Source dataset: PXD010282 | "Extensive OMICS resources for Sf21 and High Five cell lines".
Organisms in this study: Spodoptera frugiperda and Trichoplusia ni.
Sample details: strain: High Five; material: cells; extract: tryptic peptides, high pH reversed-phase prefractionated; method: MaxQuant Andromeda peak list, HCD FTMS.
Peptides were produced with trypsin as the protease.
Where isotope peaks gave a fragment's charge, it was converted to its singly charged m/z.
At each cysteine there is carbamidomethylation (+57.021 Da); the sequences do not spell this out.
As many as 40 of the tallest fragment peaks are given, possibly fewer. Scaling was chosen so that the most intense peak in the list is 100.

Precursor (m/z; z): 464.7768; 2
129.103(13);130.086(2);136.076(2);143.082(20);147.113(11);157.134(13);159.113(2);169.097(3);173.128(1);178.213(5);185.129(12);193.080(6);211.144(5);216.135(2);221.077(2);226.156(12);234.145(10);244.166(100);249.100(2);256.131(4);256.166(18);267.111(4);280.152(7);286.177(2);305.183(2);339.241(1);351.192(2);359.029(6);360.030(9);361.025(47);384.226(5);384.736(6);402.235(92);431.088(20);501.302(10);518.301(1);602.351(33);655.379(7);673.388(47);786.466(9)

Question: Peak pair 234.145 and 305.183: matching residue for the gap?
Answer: Measured gap 71.038 versus residue mass 71.037: a match to alanine (A).

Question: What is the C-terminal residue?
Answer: That is lysine (K).

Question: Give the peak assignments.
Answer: 147.113 is y1; 234.145 is y2; 305.183 is y3; 402.235 is y4; 501.302 is y5; 602.351 is y6; 673.388 is y7; 786.466 is y8; 143.082 is b2; 256.166 is b3; 129.103 is y1-H2O; 130.086 is y1-NH3; 216.135 is y2-H2O; 384.226 is y4-H2O; 655.379 is y7-H2O; 384.736 is y8-H2O²⁺; 157.134 is internal AL-CO; 169.097 is internal PA; 185.129 is internal AL; 256.131 is internal PAS; 286.177 is internal LAT

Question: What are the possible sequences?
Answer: AALATVPASK (0.99)

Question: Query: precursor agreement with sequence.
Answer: Taking 464.7767 as the calculated m/z, the error equals +0.1 ppm.

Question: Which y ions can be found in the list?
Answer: y1, y2, y3, y4, y5, y6, y7 and y8.

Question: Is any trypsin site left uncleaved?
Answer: None were missed.